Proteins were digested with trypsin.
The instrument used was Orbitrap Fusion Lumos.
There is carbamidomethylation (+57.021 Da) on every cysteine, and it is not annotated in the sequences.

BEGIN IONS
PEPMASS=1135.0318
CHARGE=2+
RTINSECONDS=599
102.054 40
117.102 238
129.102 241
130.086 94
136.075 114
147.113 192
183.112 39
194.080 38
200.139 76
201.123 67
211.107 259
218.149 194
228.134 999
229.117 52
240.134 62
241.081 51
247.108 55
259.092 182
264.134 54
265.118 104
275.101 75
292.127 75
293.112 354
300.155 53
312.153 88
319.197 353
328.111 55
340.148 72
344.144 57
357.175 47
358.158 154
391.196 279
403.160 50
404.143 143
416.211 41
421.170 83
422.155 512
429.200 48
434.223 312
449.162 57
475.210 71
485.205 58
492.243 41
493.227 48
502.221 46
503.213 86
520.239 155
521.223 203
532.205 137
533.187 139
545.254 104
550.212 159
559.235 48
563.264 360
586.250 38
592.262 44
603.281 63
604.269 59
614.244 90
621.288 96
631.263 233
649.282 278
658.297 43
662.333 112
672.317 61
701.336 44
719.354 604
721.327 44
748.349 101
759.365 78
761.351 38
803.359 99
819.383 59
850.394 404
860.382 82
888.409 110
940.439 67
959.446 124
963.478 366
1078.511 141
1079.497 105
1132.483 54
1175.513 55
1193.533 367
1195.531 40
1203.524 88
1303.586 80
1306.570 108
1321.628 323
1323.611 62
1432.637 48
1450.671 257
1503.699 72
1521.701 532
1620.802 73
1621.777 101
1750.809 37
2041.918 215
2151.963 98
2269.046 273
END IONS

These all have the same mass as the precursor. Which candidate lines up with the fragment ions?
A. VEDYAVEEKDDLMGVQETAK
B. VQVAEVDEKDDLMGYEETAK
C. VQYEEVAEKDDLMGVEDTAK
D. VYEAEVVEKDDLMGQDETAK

C fits best. Matched b and y ions: 6 for A, 5 for B, 23 for C and 8 for D.

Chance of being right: 99%
Fragment matches: b2 228.134 | y7 719.354 | y14 1521.701 | int(YEE) 422.155 | y8 850.394 | y11 1193.533 | y9 963.478 | y5 563.264 | int(YE) 293.112 | y3 319.197 | y12 1321.628 | y4 434.223 | b3 391.196 | b5 649.282 | parent 2269.046 | b2-NH3 211.107 | y13 1450.671 | y1-H2O 129.102 | y18 2041.918 | int(YEEV) 521.223 | y2 218.149 | y1 147.113 | int(EE) 259.092 | int(QYEE) 550.212 | b4 520.239 | int(EEV) 358.158 | int(YEE-H2O) 404.143 | y10 1078.511 | immonium Y 136.075 | y6 662.333 | b11 1306.570 | int(YE-CO) 265.118 | y5-H2O 545.254 | b6 748.349 | y19-H2O 2151.963 | a5 621.288 | y1-NH3 130.086 | b4-NH3 503.213 | int(QYE) 421.170 | a2 200.139 | int(YE-H2O) 275.101 | int(QY) 292.127 | y14-H2O 1503.699 | int(EEV-H2O) 340.148 | y2-NH3 201.123 | b7 819.383 | int(DDL) 344.144 | y11-H2O 1175.513 | int(QY-CO) 264.134 | int(EVA) 300.155 | int(EV) 229.117 | int(EE-H2O) 241.081 | int(QYE-H2O) 403.160 | int(EEVA) 429.200 | a4 492.243 | y4-H2O 416.211 | immonium E 102.054 | y14²⁺ 761.351